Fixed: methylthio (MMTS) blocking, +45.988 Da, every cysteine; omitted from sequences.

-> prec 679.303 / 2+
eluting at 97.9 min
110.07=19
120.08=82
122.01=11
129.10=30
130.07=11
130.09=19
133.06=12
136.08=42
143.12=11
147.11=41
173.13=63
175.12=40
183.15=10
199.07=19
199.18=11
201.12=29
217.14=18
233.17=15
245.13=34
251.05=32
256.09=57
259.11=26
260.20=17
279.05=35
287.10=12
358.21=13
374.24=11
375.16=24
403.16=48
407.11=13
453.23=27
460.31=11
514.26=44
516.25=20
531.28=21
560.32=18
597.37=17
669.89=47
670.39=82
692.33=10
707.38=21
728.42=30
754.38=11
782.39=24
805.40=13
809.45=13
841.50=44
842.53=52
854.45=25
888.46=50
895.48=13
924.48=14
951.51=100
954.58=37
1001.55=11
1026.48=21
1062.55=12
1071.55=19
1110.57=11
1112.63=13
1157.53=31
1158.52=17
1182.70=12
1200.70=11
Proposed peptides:
- CEQPFFWNIK 0.90
Chemical formula: C64H88N14O15S2
Monoisotopic mass: 1356.5995 Da
Intensity explained: 28%
Backbone bonds with an ion: 8 of 9
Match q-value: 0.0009
Source protein: WD repeat and FYVE domain-containing protein 1 (Wdfy1, A0A0G2K3L8)
Taxon: Rattus norvegicus
Measured neutral mass: 1356.591 Da
Explained peaks: 120.08: Imm-F; 122.01: a1; 129.10: y1-H2O; 130.09: y1-NH3; 147.11: y1; 251.05: a2; 260.20: y2; 279.05: b2; 374.24: y3; 407.11: b3; 560.32: y4; 707.38: y5; 805.40: int PFFWNI; 854.45: y6; 951.51: y7; 1062.55: y8-NH3

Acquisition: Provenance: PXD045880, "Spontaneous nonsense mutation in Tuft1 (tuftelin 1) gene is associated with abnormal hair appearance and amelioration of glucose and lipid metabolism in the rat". The origin of the sample is Rattus norvegicus. Digestion was done with trypsin. MS/MS on Orbitrap Exploris 480, fragmentation by HCD.